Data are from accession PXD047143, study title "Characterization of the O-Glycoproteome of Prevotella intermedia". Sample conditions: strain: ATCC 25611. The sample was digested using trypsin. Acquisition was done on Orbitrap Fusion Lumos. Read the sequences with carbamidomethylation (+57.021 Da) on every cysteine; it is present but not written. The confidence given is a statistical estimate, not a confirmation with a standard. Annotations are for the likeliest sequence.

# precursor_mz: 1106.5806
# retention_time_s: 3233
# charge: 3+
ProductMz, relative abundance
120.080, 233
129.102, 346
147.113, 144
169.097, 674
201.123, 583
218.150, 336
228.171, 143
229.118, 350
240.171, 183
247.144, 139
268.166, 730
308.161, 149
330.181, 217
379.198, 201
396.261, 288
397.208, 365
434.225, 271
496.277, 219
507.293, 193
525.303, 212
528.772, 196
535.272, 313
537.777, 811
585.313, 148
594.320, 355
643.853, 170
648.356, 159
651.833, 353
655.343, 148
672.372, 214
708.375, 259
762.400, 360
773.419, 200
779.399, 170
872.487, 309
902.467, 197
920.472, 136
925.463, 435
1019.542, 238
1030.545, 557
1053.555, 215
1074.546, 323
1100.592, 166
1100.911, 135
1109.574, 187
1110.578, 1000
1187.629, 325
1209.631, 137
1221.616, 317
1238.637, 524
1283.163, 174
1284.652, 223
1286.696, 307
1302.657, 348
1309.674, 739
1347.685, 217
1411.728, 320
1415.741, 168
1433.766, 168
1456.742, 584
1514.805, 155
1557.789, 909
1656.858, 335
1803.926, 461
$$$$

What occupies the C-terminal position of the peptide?
The residue is lysine (K).

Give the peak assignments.
y10 at 1110.578, y14 at 1557.789, y12 at 1309.674, internal VPA at 268.166, internal PA at 169.097, y13 at 1456.742, a2 at 201.123, y28^3 at 1030.545, y11 at 1238.637, y16 at 1803.926, y8 at 925.463, b4 at 397.208, y7 at 762.400, b11^2 at 594.320, b12^2 at 651.833, b2 at 229.118, b12 at 1302.657, y1-H2O at 129.102, y2 at 218.150, y15 at 1656.858, b11 at 1187.629, y25^2 at 1411.728, y11-NH3 at 1221.616, y5 at 535.272, internal PAVK at 396.261, y4 at 434.225, b13^2 at 708.375, imm. F at 120.080, b12-H2O at 1284.652, b5 at 496.277, y24^2 at 1347.685, y9 at 1053.555, internal PAVKEF at 672.372, internal PAVKE at 525.303, b4-H2O at 379.198, y16^2 at 902.467, y20^2 at 1109.574, y23^2 at 1283.163, y14^2 at 779.399, b26-H2O^2 at 1433.766, b13 at 1415.741, b10 at 1100.592, y6 at 648.356, b14 at 1514.805, b3-H2O at 308.161, b11-H2O^2 at 585.313, y12^2 at 655.343, y1 at 147.113, internal VK at 228.171, internal VF at 247.144, y22^2 at 1209.631, parent-NH3^3 at 1100.911

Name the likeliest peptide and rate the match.
EVPAVKEFTVSDLVFVTFAQGKYNLTSEAK, probability 0.99